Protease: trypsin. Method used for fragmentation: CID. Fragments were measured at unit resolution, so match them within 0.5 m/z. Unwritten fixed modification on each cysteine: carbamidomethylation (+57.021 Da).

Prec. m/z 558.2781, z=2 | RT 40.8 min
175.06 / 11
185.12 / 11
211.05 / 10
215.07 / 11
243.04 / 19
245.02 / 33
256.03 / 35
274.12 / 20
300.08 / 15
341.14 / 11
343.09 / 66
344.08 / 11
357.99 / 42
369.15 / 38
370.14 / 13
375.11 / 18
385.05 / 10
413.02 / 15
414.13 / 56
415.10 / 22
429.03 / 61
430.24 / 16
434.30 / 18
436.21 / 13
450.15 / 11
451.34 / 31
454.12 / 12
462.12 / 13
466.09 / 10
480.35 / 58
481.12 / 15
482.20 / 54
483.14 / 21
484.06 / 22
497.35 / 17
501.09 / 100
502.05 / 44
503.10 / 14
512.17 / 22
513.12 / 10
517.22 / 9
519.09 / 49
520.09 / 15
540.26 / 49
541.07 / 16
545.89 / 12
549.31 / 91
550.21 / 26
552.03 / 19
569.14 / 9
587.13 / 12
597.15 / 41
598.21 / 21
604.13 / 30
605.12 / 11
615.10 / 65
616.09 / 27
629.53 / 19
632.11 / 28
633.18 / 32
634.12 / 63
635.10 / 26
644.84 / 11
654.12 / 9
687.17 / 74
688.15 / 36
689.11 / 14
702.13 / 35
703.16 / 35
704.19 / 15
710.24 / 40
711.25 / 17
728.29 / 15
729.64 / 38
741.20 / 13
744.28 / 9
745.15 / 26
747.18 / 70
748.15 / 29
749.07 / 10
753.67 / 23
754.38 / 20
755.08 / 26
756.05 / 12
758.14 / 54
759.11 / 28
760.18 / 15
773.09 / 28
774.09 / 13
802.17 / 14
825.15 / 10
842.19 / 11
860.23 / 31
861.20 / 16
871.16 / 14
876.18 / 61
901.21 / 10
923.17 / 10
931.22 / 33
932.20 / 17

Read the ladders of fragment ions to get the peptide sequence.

Charge 2+ and m/z 558.2781 put the neutral mass of the precursor at 1114.542 Da.

In the y series, reading runs from the C-terminus and begins at water plus a proton (19.018):
y1 175.06: +156.04 = R
y3 343.09: +168.03 = tentatively A + P, order unknown
y4 414.13: +71.04 = A
y5 501.09: +86.96 = S
y6 687.17: +186.08 = W
y7 758.14: +70.97 = A
Beyond the last y ion, up to the whole peptide (MH+): 357.41 = residues not identified by this step

For the b series, read from the N-terminus and start from a proton (1.007):
b2 245.02: +244.01 = tentatively D + E, or F + P, or L/I + M, or M(+15.99) + P, order unknown
b3 357.99: +112.97 = L/I
b4 429.03: +71.04 = A
b5 615.10: +186.07 = W
b6 702.13: +87.03 = S
b7 773.09: +70.96 = A
From the final b ion to the whole peptide (MH+ minus water): 324.45 = residues not identified by this step

Putting the steps together: (244.01 Da)LAWSA(168.03 Da)R. This is not a full sequence. Read L as L or I.

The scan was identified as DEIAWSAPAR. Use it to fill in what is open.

244.01 Da is DE, whose residues add up to 244.070.
168.03 Da is PA, whose residues add up to 168.090.
The whole peptide comes to 1114.541 Da, against 1114.542 measured.

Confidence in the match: near certain, 99%
Interpreted peaks: y1 (175.06) | b2 (245.02) | y3 (343.09) | b3 (357.99) | y4 (414.13) | y4 isotope (415.10) | b4 (429.03) | y8^2+ (436.21) | y5-NH3 (484.06) | y5 (501.09) | y5 isotope (502.05) | prec-H2O^2+ (549.31) | b5-H2O (597.15) | b5-H2O isotope (598.21) | b5 (615.10) | b5 isotope (616.09) | y6 (687.17) | y6 isotope (688.15) | b6 (702.13) | y7-NH3 (741.20) | y7 (758.14) | y7 isotope (759.11) | b7 (773.09) | b7 isotope (774.09)